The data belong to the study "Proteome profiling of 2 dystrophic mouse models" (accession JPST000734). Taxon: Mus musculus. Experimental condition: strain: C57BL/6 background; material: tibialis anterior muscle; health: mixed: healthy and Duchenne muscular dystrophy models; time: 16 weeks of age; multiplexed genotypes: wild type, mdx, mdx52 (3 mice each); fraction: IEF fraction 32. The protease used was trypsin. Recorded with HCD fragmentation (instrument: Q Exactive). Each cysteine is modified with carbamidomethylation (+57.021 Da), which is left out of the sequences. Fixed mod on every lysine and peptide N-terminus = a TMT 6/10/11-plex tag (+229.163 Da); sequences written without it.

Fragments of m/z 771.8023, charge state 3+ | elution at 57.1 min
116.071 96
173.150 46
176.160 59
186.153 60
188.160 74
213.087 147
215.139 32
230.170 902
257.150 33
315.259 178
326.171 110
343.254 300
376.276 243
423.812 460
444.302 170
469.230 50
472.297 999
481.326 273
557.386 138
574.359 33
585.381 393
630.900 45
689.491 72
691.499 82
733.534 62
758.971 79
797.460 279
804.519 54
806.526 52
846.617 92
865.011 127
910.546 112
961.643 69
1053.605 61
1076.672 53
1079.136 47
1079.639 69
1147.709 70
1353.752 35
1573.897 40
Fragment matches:
* 376.276 = y1
* 733.534 = y2
* 846.617 = y3
* 423.812 = y3 2+
* 961.643 = y4
* 481.326 = y4 2+
* 1076.672 = y5
* 1147.709 = y6
* 574.359 = y6 2+
* 630.900 = y7 2+
* 758.971 = y9 2+
* 865.011 = y11 2+
* 343.254 = b1
* 472.297 = b2
* 585.381 = b3
* 797.460 = b5
* 910.546 = b6
* 1053.605 = b7
* 315.259 = a1
* 444.302 = a2
* 557.386 = a3
* 213.087 = int(PD)
* 257.150 = int(LE(me))
* 326.171 = int(IPD)
* 469.230 = int(PDLE(me))
* 230.170 = tag ion
Top hit: LEIPDLE(me)LADDLKK (90%)
PTMs: methylation on E7; Chemical formula: C97[13C]12H184N19[15N]3O31; Calculated mass: 2312.3811 Da; Explained intensity: 87%; Backbone bonds with an ion: 12 of 13; From protein: Titin (Ttn, A2ASS6); Position in protein: 31230-31243; Taxon: Mus musculus; Stretches of unproven order: P4-D5